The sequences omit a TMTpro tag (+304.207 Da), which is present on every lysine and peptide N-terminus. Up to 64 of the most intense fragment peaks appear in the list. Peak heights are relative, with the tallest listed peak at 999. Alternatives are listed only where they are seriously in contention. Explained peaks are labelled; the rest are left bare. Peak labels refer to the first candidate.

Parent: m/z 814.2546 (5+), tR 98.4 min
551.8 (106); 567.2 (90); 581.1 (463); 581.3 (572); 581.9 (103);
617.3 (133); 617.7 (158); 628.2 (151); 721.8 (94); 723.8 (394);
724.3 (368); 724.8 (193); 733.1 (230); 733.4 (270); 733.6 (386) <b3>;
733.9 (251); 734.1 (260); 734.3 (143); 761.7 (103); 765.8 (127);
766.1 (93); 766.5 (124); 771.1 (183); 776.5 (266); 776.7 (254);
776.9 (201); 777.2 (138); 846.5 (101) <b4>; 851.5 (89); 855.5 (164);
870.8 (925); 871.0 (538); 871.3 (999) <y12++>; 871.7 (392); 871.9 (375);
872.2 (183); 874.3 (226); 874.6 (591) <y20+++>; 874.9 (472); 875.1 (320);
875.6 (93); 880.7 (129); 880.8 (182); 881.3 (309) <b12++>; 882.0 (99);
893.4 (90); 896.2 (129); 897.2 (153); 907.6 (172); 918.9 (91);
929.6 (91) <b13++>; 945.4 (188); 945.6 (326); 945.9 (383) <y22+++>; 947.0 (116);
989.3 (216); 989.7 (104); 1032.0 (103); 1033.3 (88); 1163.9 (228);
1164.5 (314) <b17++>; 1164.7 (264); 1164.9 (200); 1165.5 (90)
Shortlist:
  WELLQQMNVGTRPINLEPIFQGYIDSLKR - 0.90
Modified residues: only the fixed ones
Error: +1.1 ppm
Share of listed intensity explained: 21%
Cleavages seen: 7 of 28
From protein: Keratin, type II cytoskeletal 2 epidermal (KRT2, P35908)
Order not fixed by the main ion series: W1-L3, Q5-M7, N8-V9, G10-R12, I14-E17, P18-R29

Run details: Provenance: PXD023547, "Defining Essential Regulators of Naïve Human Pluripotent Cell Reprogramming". Taxonomy: Homo sapiens. Dual cross-linking (DSG, formaldehyde), feeder depletion, nuclear chromatin sonication, anti-PCGF3+5 immunoprecipitation, on-bead trypsin digestion, TMT 16-plex labelling (qPLEX-RIME), Orbitrap Fusion Lumos LC-MS/MS; processed in Proteome Discoverer. Recorded for this sample: material: pluripotent stem cell chromatin; extract: anti-PCGF3+5 chromatin immunoprecipitation (RIME). Proteolysis was carried out with trypsin. Measured on Orbitrap Fusion Lumos (CID). Fragment m/z values are accurate only to about 0.5.